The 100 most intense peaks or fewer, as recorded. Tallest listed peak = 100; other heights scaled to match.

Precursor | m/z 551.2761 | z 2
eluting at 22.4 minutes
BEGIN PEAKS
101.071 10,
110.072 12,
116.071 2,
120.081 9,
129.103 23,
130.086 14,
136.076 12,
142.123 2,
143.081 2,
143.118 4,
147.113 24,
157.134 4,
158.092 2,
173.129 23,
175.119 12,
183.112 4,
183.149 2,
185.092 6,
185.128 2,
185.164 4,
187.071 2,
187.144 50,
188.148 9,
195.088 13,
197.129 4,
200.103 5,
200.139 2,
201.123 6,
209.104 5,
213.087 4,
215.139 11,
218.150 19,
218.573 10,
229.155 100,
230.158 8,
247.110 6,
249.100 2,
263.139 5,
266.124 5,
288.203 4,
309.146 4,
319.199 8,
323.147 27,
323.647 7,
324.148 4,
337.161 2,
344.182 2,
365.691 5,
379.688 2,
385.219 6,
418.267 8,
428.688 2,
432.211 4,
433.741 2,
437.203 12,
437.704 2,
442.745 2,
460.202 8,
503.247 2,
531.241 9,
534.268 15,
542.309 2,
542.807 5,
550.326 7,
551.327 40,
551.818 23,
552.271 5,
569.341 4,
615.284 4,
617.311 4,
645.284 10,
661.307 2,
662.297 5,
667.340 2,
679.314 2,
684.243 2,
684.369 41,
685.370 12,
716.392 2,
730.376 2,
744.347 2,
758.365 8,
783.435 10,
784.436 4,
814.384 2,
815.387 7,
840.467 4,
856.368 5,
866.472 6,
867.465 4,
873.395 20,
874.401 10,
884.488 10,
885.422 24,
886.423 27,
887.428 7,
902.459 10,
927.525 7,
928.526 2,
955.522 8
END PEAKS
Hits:
#1 GHQHANLDPL, firm, 99%
PTMs: none | Calculated monoisotopic mass: 1100.5363 Da | Mass error: +1.2 ppm | Backbone bonds with an ion: 7 of 9 | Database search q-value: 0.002 | Neutral mass: 1100.538 Da | Termini: one end was not made by the enzyme | Order not shown by the fragments: G1-H2, P9-L10
Fragment assignments: immonium Q 101.071, immonium H 110.072, b2 195.088, y2 229.155, y2 isotope 230.158, b5²⁺ 266.124, b3 323.147, b3 isotope 324.148, int QHA 337.161, y3 344.182, b7²⁺ 379.688, b8-NH3²⁺ 428.688, a4 432.211, b8²⁺ 437.203, b8²⁺ isotope 437.704, b4 460.202, a5 503.247, b5 531.241, b6 645.284, a7 730.376, b7 758.365, b8-NH3 856.368, b8 873.395, b8 isotope 874.401

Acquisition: Cleaved with trypsin. The mass spectrometer was Q Exactive.